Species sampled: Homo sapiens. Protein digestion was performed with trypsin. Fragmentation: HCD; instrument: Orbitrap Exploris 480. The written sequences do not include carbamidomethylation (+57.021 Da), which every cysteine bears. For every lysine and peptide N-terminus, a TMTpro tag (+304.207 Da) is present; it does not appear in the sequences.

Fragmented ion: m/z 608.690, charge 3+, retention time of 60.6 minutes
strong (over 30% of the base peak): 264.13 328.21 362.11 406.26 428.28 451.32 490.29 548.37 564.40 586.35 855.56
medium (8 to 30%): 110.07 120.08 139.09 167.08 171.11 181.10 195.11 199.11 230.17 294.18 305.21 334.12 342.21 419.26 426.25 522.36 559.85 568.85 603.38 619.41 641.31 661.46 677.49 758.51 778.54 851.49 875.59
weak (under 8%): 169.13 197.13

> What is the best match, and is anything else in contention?
#1 TPT[Phospho]PPAPTLLK (prob. 99%)

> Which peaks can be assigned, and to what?
305.21 (intact tag); 406.26 (b1); 451.32 (y1); 564.40 (y2); 586.35 (b3-H3PO4); 677.49 (y3); 778.54 (y4); 851.49 (b6-H3PO4); 875.59 (y5)

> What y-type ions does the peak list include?
y1, y2, y3, y4 and y5.

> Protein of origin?
Nuclear receptor coactivator 6 (NCOA6, Q14686), residues 1878 to 1888.

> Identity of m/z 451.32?
m/z 451.32: y1, the last residue (K), charge 1+.